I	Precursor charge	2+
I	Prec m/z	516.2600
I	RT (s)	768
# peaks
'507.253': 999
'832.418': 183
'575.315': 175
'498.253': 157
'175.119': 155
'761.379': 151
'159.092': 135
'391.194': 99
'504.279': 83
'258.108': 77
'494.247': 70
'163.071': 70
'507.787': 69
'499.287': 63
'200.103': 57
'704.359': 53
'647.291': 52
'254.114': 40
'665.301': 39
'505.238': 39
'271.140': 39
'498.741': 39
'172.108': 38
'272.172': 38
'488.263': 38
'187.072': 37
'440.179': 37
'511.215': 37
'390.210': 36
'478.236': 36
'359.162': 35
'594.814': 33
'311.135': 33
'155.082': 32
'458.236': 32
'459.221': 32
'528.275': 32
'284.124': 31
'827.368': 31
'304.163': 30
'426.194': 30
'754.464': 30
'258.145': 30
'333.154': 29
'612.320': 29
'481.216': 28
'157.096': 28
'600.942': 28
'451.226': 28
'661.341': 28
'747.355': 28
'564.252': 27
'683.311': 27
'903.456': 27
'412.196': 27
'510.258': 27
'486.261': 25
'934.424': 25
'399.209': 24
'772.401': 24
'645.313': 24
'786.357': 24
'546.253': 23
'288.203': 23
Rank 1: QAAGEALSER (99%)
Modifications: none
Calculated monoisotopic mass: 1030.5043 Da
Precursor mass error: +1.1 ppm
Explained intensity: 57%
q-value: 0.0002
Protein: Uncharacterized protein (TGME49_223080, S8FBB5)
Position in protein: 1000-1009
Matched peaks: 172.108: a2, 175.119: y1, 187.072: int GE, 200.103: b2, 254.114: b3-17, 258.108: int AGE, 271.140: b3, 304.163: y2, 311.135: b4-17, 391.194: y3, 440.179: b5-17, 504.279: y4, 507.253: precursor-18^2, 511.215: b6-17, 575.315: y5, 704.359: y6, 761.379: y7, 832.418: y8, 903.456: y9

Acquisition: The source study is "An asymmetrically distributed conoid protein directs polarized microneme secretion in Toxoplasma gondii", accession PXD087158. Organism(s): Toxoplasma gondii ME49. Biotinylated proteins enriched on streptavidin magnetic beads, separated by SDS-PAGE, in-gel reduced, alkylated and trypsin-digested; peptides analysed by LC-MS/MS on Orbitrap Astral and Orbitrap Eclipse. Experimental condition: extract: streptavidin enrichment of biotinylated proteins, in-gel tryptic digest. Enzyme used for proteolysis: trypsin.